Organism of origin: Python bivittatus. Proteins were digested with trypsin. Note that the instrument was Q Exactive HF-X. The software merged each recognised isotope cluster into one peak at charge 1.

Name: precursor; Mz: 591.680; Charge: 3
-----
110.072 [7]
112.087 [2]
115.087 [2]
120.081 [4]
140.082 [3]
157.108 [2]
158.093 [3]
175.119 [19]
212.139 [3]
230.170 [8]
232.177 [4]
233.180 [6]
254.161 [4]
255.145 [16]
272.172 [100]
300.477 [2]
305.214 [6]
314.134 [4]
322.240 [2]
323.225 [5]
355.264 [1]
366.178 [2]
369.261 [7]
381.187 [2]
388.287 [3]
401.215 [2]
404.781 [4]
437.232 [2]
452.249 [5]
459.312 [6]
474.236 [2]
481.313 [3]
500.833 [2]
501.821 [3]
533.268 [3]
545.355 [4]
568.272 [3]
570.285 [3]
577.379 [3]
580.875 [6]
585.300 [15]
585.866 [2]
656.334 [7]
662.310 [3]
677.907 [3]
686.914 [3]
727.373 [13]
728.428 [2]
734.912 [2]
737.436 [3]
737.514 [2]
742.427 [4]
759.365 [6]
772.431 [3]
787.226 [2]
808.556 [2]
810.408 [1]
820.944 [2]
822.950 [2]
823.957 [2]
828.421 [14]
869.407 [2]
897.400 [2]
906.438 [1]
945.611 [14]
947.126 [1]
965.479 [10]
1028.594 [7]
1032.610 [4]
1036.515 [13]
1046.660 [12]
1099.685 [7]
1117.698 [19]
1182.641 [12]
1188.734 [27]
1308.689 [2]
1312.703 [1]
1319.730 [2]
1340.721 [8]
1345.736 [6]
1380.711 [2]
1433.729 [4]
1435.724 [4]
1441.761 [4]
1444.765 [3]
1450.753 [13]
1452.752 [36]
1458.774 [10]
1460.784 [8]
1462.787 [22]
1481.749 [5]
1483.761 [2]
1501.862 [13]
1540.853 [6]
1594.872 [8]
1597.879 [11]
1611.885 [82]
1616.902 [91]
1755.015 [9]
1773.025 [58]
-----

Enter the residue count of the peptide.
Number of residues: 11.

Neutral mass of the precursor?
Neutral mass: 1772.018 Da; formula: (m/z − 1.00728) × 3.

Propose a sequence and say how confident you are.
[TMTpro]-K[TMTpro]AHTAAPSEPR
Confidence: 99%

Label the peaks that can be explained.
[(175.119, "y1"), (272.172, "y2"), (401.215, "y3"), (585.300, "y5"), (656.334, "y6"), (727.373, "y7"), (828.421, "y8"), (965.479, "y9"), (1036.515, "y10"), (737.514, "b1"), (369.261, "b1(2+)"), (808.556, "b2"), (404.781, "b2(2+)"), (945.611, "b3"), (1046.660, "b4"), (1117.698, "b5"), (1188.734, "b6"), (686.914, "b8(2+)"), (1501.862, "b9"), (157.108, "y1-18"), (158.093, "y1-17"), (254.161, "y2-18"), (255.145, "y2-17"), (568.272, "y5-17"), (810.408, "y8-18"), (474.236, "y9-18(2+)"), (1099.685, "b5-18"), (585.866, "b6-18(2+)"), (677.907, "b8-18(2+)"), (742.427, "b9-18(2+)"), (1773.025, "precursor"), (314.134, "int. PSE"), (381.187, "int. AHTA"), (110.072, "H immonium"), (112.087, "R-17 immonium"), (305.214, "tag ion")]

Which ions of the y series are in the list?
y1, y2, y3, y5, y6, y7, y8, y9 and y10.

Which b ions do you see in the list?
b1, b2, b3, b4, b5, b6, b8 and b9.

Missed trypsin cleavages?
Uncut after K1; total 1.